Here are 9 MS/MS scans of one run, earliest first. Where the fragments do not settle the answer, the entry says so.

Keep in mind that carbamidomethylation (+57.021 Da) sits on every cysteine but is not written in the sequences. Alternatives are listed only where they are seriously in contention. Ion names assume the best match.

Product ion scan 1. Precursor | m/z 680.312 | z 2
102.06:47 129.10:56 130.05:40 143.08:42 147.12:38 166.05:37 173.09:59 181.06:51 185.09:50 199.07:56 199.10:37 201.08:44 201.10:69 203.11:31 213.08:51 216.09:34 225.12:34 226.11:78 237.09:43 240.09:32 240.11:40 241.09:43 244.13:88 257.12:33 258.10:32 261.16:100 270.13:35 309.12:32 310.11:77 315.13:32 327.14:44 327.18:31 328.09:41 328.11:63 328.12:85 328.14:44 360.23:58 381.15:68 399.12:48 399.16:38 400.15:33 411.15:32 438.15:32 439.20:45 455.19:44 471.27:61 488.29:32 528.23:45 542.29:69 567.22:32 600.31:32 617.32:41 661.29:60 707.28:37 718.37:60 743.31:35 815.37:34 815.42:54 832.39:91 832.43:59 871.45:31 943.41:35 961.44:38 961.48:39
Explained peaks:
- y_1 +K, 147.12
- y_2 +N, 261.16
- y_3 +V, 360.23
- y_4 +Q, 488.29
- y_5 +E, 617.32
- y_6 +T, 718.37
- y_7 +N, 832.43
- y_8 +E, 961.44
- b_2 +(-17.03)-QS, 199.07
- b_3 +E, 328.12
- b_4 +A, 399.16
- b_7 +ENT, 743.31
- y_2-NH3, 244.13
- y_4-NH3, 471.27
- y_5-NH3, 600.31
- y_7-NH3, 815.37
- b_2-H2O, 181.06
- b_3-H2O, 310.11
- b_4-H2O, 381.15
- int AEN, 315.13
- immonium E, 102.06
Proposed peptides:
1. (-17.03)-QSEAENTEQVNK (99%)
Order taken from the database: Q1-S2

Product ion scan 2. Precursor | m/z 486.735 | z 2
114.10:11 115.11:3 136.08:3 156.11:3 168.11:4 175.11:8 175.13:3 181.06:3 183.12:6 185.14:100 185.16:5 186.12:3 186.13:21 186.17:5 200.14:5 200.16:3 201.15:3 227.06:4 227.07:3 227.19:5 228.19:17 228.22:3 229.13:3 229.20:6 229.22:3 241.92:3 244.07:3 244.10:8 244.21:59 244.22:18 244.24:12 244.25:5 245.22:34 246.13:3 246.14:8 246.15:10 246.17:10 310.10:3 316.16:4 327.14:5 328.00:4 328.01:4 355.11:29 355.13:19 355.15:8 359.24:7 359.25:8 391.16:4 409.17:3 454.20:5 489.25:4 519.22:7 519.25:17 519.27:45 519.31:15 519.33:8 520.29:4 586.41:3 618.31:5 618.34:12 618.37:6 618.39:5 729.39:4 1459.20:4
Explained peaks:
- y_1 +R, 175.11
- y_2 +A, 246.15
- y_3 +I, 359.24
- y_4 +C, 519.27
- y_5 +V, 618.34
- b_2 +(-17.03)-QD, 227.07
- b_3 +Q, 355.13
- b_4 +V, 454.20
- y_2-NH3, 229.13
- y_6-NH3, 729.39
- a_3, 327.14
Proposed peptides:
1. (-17.03)-QDQVCIAR (99%)
Order taken from the database: Q1-D2

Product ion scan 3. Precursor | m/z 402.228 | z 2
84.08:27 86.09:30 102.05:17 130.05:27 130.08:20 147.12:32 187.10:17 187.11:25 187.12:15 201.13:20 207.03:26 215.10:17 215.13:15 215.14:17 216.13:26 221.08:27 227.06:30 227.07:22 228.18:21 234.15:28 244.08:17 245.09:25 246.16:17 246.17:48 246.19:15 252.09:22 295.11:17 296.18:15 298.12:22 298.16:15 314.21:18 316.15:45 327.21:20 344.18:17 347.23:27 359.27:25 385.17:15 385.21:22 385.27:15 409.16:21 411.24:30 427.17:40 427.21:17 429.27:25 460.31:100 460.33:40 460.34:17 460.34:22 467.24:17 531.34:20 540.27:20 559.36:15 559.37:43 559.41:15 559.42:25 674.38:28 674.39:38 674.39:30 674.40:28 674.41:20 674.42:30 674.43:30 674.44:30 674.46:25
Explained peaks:
- y_2 +VK, 246.17
- y_3 +I, 359.27
- y_4 +T, 460.31
- y_5 +V, 559.37
- y_6 +D, 674.41
- b_1 +(+42.01)-S, 130.05
- y_1-NH3, 130.08
- b_2-H2O, 227.07
- b_4-H2O, 427.17
- b_5-H2O, 540.27
- a_1, 102.05
- a_3, 316.15
- immonium K-NH3, 84.08
- immonium L/I, 86.09
Proposed peptides:
1. (+42.01)-SDVTIVK (99%)
Order taken from the database: V6-K7

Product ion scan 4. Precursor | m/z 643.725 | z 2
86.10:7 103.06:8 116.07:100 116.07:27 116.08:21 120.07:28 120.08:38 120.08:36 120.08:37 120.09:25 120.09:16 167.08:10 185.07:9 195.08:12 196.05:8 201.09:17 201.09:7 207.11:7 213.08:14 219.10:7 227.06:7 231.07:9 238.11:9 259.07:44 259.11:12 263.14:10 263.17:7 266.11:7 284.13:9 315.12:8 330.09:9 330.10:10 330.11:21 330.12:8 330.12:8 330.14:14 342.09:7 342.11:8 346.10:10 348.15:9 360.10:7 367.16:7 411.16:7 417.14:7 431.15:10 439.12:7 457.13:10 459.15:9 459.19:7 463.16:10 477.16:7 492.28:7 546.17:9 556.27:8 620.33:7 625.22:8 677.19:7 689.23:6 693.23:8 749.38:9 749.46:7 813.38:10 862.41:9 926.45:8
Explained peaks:
- y_1 +P, 116.07
- y_2 +F, 263.14
- b_4, 477.16
- b_2-H2O, 259.07
- b_3-CH4SO, 284.13
- b_3-H2O, 330.12
- b_4-H2O, 459.15
- b_6-H2O, 689.23
- int EDD-H2O, 342.09
- int EDD, 360.10
- immonium F, 120.08
Proposed peptides:
1. EM(+15.99)AEDDDDSFP (90%)
Order taken from the database: E1-E4, D5-S9

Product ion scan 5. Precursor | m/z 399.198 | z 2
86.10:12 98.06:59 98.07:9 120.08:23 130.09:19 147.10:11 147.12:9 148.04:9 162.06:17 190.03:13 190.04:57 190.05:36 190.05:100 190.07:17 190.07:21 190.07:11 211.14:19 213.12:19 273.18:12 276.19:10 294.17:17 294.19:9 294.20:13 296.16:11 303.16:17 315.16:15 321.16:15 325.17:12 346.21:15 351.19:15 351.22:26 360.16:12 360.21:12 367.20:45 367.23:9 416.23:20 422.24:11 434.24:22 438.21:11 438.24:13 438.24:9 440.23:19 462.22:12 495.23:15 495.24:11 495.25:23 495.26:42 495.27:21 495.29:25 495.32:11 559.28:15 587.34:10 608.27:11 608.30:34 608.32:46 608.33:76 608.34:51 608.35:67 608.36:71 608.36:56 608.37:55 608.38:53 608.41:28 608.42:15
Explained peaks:
- y_2 +FK, 294.19
- y_3 +G, 351.19
- y_4 +S, 438.24
- y_5 +G, 495.26
- y_6 +L, 608.34
- b_1 +(+42.01)-M(+15.99), 190.05
- b_3 +LG, 360.16
- y_1-NH3, 130.09
- y_6-NH3++, 296.16
- a_1, 162.06
- parent-CH4SO++, 367.20
- immonium L/I, 86.10
- immonium F, 120.08
Proposed peptides:
1. (+42.01)-M(+15.99)LGSGFK (99%)
Order taken from the database: F6-K7

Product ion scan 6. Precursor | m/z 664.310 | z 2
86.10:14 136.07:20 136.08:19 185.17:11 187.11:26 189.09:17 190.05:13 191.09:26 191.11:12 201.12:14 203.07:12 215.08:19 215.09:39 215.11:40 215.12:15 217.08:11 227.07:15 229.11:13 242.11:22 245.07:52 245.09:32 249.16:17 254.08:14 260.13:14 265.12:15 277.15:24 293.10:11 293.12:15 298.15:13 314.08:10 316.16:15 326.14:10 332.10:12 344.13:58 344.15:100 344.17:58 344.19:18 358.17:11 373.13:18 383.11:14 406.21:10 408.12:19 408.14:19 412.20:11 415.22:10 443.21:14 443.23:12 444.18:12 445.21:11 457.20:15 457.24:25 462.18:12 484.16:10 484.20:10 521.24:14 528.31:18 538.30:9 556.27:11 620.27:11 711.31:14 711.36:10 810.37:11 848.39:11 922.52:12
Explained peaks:
- y_2 +TA, 191.11
- b_2 +VD, 215.11
- b_3 +E, 344.15
- b_4 +V, 443.21
- b_7 +LYE, 848.39
- y_3-H2O, 260.13
- y_5-H2O, 462.18
- b_3-H2O, 326.14
- b_5-H2O, 538.30
- a_2, 187.11
- a_3, 316.16
- a_4, 415.22
- int YED, 408.14
- int DEVL, 457.24
- int LYED, 521.24
- immonium L/I, 86.10
- immonium Y, 136.08
Proposed peptides:
1. VDEVLYEDSSTA (90%)
Order taken from the database: V1-D2, L5-E7, D8-S10, T11-A12

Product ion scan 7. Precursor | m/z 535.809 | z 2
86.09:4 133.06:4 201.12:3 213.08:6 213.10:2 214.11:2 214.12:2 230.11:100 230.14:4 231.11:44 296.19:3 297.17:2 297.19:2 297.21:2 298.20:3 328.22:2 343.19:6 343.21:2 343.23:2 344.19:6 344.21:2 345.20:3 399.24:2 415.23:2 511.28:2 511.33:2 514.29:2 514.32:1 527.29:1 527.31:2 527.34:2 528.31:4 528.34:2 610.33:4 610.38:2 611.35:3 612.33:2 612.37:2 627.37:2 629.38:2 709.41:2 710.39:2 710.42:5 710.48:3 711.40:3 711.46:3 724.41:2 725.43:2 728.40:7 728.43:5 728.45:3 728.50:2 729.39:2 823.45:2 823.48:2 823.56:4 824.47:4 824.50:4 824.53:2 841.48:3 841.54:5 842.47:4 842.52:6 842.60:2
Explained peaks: -
Proposed peptides: no confident match

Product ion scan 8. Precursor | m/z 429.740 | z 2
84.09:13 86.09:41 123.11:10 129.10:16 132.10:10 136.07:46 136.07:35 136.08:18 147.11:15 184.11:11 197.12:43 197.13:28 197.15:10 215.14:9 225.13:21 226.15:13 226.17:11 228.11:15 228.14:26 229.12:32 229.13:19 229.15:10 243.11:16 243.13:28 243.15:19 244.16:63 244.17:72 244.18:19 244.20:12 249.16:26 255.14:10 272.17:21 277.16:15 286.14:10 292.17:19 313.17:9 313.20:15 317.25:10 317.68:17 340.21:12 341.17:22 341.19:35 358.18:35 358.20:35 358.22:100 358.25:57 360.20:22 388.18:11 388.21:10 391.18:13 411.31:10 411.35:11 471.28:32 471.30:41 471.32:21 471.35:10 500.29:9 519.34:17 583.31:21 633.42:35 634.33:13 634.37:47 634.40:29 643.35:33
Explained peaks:
- y_1 +K, 147.11
- y_2 +P, 244.17
- y_3 +N, 358.22
- y_4 +L, 471.30
- y_5 +Y, 634.37
- y_5++, 317.68
- b_2 +(-17.03)-QL, 225.13
- b_3 +Y, 388.18
- y_1-H2O, 129.10
- y_3-H2O, 340.21
- y_3-NH3, 341.19
- a_2, 197.12
- a_3, 360.20
- immonium L/I, 86.09
- immonium Y, 136.07
Proposed peptides:
1. (-17.03)-QLYLNPK (80%)
2. another sequence or form (20%)

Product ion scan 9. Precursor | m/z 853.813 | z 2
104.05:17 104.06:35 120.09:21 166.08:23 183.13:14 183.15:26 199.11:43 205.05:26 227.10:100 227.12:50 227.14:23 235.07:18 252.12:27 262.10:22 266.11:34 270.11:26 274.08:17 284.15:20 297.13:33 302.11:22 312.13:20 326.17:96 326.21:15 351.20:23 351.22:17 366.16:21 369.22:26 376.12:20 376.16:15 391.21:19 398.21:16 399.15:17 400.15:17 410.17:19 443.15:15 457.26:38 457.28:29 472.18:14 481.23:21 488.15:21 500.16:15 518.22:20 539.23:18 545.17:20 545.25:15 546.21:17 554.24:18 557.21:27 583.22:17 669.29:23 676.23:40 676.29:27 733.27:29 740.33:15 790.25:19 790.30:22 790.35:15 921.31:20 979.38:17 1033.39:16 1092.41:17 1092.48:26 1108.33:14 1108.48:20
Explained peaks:
- y_1 +F, 166.08
- y_2 +M, 297.13
- b_3 +DPG, 270.11
- b_7, 676.23
- b_8 +G, 733.27
- b_9 +G, 790.30
- b_10 +M, 921.31
- b_13 +GGG, 1092.41
Proposed peptides:
1. DPGMGAM(+15.99)GGMGGGM(+15.99)GGGMF (45%)
2. DPGM(+15.99)GAMGGMGGGM(+15.99)GGGMF (25%)
3. DPGMGAM(+15.99)GGM(+15.99)GGGMGGGMF (5%)
4. another sequence or form (25%)

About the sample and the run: Sample details: run type: fraction series; organism: Homo sapiens; strain: HEK293T; material: cells; extract: TrypN digest, SCX salt gradient fractionation; fraction: SCX fraction 4. The proteins had been digested by trypsin. Mass spectrometer used: Orbitrap Fusion Lumos.